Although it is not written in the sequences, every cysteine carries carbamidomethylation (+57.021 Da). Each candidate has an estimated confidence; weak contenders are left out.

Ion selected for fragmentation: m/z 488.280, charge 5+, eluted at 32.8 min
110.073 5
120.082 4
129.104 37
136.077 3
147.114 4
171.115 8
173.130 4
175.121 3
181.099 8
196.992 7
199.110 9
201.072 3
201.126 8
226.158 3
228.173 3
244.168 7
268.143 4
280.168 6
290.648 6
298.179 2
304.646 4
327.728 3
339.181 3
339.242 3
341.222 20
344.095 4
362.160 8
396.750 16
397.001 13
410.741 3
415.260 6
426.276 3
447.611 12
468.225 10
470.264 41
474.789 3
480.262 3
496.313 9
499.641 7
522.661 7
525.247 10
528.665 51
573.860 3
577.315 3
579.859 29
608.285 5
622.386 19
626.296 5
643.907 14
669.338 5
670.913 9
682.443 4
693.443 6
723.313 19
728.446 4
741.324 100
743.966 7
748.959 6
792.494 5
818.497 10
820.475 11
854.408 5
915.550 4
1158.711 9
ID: [-17.0265]-QRAEGTDIPTVKPLKPRPEPPK
How sure: 99%
Mods: cyclisation to pyroglutamate on the N-terminus
Formula: C109H181N31O32
Bonds covered: 17 of 21
Protein's organism: Homo sapiens
Order taken from the database: Q1-R2, P13-L14, P16-P18
Labelled peaks:
147.114: y1+
244.168: y2+
341.222: y3+
171.115: y3++
470.264: y4+
820.475: y7+
410.741: y7++
474.789: y8++
1158.711: y10+
579.859: y10++
643.907: y11++
693.443: y12++
743.966: y13++
496.313: y13+++
792.494: y14++
528.665: y14+++
268.143: b2+
339.181: b3+
468.225: b4+
525.247: b5+
626.296: b6+
741.324: b7+
854.408: b8+
129.104: y1-H2O+
226.158: y2-H2O+
608.285: b6-H2O+
304.646: b6-H2O++
723.313: b7-H2O+
362.160: b7-H2O++
173.130: int. TV-CO
181.099: int. PT-H2O
199.110: int. PT
201.126: int. TV
228.173: int. VK
280.168: int. PTV-H2O
298.179: int. PTV
339.242: int. KPL
426.276: int. PTVK
480.262: int. PRPE
577.315: int. PRPEP

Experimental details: Material from Homo sapiens was analysed. Sample details: strain: HEK293; material: cells; fraction: 04. The digestion used trypsin. Fragmentation method: HCD.